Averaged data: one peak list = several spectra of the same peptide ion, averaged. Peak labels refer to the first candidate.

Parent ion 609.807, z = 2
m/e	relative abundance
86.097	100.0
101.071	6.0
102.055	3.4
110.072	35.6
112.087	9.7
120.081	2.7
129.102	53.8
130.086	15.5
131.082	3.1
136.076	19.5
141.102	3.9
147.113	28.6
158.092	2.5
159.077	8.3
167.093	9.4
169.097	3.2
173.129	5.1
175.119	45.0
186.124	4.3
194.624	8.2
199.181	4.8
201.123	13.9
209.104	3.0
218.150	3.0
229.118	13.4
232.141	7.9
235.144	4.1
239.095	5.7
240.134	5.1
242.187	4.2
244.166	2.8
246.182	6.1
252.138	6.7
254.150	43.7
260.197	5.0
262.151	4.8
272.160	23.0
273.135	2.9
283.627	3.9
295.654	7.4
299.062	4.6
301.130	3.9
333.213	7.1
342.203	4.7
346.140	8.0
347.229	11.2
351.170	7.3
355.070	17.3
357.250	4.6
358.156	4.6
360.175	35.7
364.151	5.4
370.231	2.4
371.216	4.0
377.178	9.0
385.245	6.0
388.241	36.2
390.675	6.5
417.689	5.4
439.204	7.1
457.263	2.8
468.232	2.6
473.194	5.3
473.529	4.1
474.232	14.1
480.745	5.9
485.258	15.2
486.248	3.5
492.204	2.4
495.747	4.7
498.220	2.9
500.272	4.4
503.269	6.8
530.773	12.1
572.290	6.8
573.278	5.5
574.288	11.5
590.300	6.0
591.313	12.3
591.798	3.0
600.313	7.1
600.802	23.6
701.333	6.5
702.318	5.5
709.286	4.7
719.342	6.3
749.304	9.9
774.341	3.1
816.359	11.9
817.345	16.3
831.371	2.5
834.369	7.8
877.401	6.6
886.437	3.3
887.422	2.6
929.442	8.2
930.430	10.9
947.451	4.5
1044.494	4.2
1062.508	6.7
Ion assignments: 86.097 -> imm L/I, 102.055 -> imm E, 112.087 -> imm R-NH3, 131.082 -> a2, 158.092 -> y1-NH3, 159.077 -> b2, 173.129 -> int SI-CO, 175.119 -> y1, 201.123 -> int SI, 229.118 -> int ID, 244.166 -> a3, 254.150 -> b3-H2O, 272.160 -> b3, 295.654 -> y5++, 342.203 -> int IID, 351.170 -> y6-H2O++, 357.250 -> a4, 358.156 -> int IDE, 360.175 -> y6++, 370.231 -> y3-H2O, 371.216 -> y3-NH3, 385.245 -> b4, 388.241 -> y3, 417.689 -> y7++, 474.232 -> y8++, 485.258 -> y4-H2O, 500.272 -> b5, 503.269 -> y4, 530.773 -> y9++, 572.290 -> y5-H2O, 573.278 -> y5-NH3, 574.288 -> y10++, 590.300 -> y5, 600.802 -> precursor-H2O++, 701.333 -> y6-H2O, 702.318 -> y6-NH3, 719.342 -> y6, 816.359 -> y7-H2O, 817.345 -> y7-NH3, 831.371 -> b8, 834.369 -> y7, 929.442 -> y8-H2O, 930.430 -> y8-NH3, 947.451 -> y8, 1044.494 -> b10
Best hit: ASIIDESN(+0.98)GRR 0.99
Formula: C48H83N17O20 | Theoretical neutral mass: 1217.6000 Da | Matched intensity: 57% | Protein match: Glycogen phosphorylase (glgP, P0AC86) | Taxon: Escherichia coli | Order not fixed by the main ion series: G9-R10

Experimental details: Sample species: Escherichia coli. Dissociation method: HCD.